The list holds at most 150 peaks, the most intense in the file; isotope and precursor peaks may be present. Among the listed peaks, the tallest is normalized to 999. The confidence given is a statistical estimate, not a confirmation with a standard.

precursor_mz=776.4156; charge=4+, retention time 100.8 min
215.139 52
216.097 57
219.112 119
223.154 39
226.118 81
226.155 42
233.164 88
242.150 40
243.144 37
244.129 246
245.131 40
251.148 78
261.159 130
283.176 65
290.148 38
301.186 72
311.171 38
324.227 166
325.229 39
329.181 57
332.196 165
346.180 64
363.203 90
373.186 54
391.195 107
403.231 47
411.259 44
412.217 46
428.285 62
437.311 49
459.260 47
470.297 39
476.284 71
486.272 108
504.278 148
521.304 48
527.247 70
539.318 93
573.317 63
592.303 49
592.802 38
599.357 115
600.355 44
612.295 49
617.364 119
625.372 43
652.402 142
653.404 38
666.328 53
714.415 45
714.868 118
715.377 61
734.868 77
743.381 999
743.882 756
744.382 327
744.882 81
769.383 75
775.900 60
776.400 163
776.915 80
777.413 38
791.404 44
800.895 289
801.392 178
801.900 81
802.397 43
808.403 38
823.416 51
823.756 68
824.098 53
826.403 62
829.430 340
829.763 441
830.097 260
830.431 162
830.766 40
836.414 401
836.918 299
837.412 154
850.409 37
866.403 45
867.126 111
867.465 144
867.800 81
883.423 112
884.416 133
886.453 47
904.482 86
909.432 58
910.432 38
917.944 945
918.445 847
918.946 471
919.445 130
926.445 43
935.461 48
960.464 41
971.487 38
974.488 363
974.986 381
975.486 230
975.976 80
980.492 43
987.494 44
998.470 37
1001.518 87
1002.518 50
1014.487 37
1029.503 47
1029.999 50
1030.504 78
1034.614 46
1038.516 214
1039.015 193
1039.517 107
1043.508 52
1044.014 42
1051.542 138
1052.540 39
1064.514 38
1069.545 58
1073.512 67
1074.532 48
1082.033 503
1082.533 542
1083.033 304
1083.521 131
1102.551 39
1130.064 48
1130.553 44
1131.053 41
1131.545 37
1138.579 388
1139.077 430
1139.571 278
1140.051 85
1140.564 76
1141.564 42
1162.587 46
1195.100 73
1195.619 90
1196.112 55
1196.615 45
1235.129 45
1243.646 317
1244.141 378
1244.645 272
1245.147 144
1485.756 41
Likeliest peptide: TAAFLLPILSQIYADGPGEALRAMKENGR
Reliability: 99%
Molecular formula: C138H224N38O41S
Error: +0.0 ppm
Matched intensity: 80%
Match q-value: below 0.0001
Taxon: Mus musculus
Order not shown by the fragments: T1-A3, P17-E19, A20-E26, N27-R29
Peak annotations: int(SQ) = 216.097, int(AF) = 219.112, b3-H2O = 226.118, int(FL-CO) = 233.164, int(QI) = 242.150, b3 = 244.129, b3 isotope = 245.131, int(FL) = 261.159, int(AAF) = 290.148, int(LSQ-H2O) = 311.171, int(LLP) = 324.227, int(LLP) isotope = 325.229, int(LSQ) = 329.181, int(AFL) = 332.196, y3 = 346.180, a4 = 363.203, b4-H2O = 373.186, b4 = 391.195, int(AAFL) = 403.231, int(PILS) = 411.259, int(LLPI) = 437.311, a5 = 476.284, b5-H2O = 486.272, b5 = 504.278, int(PILSQ) = 539.318, y10^2 = 573.317, b6-H2O = 599.357, b6-H2O isotope = 600.355, y17^3 = 612.295, b6 = 617.364, int(PILSQI) = 652.402, int(PILSQI) isotope = 653.404, b7 = 714.415, y13^2 = 714.868, y14-NH3^2 = 734.868, y14^2 = 743.381, y14^2 isotope = 743.882, y14^2 2nd isotope = 744.382, y14^2 3rd isotope = 744.882, y15^2 = 800.895, y15^2 isotope = 801.392, y15^2 2nd isotope = 801.900, y15^2 3rd isotope = 802.397, y23^3 = 829.430, y23^3 isotope = 829.763, y23^3 2nd isotope = 830.097, y23^3 3rd isotope = 830.431, y16^2 = 836.414, y16^2 isotope = 836.918, y16^2 2nd isotope = 837.412, y24^3 = 867.126, y24^3 isotope = 867.465, y24^3 2nd isotope = 867.800, y17-NH3^2 = 909.432, y17^2 = 917.944, y17^2 isotope = 918.445, y17^2 2nd isotope = 918.946, y17^2 3rd isotope = 919.445, y18^2 = 974.488, y18^2 isotope = 974.986, y18^2 2nd isotope = 975.486, y19-H2O^2 = 1029.503, y19-H2O^2 isotope = 1029.999, y19-H2O^2 2nd isotope = 1030.504, y19^2 = 1038.516, y19^2 isotope = 1039.015, y19^2 2nd isotope = 1039.517, y20-NH3^2 = 1073.512, y20^2 = 1082.033, y20^2 isotope = 1082.533, y20^2 2nd isotope = 1083.033, y21-NH3^2 = 1130.064, y21^2 = 1138.579, y21^2 isotope = 1139.077, y21^2 2nd isotope = 1139.571, y23-NH3^2 = 1235.129, y23^2 = 1243.646, y23^2 isotope = 1244.141, y23^2 2nd isotope = 1244.645, y23^2 3rd isotope = 1245.147, y14 = 1485.756

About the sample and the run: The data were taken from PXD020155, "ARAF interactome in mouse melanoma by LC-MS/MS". This one is from Mus musculus. Experimental condition: strain: NRAS-mutated mouse melanoma cells; material: cultured melanoma cells; medium: HAM F-12 with 10% fetal bovine serum; extract: anti-ARAF immunoprecipitation, on-bead tryptic digest. Protease for the digest: trypsin. Note that the data were acquired on Q Exactive HF-X with HCD fragmentation.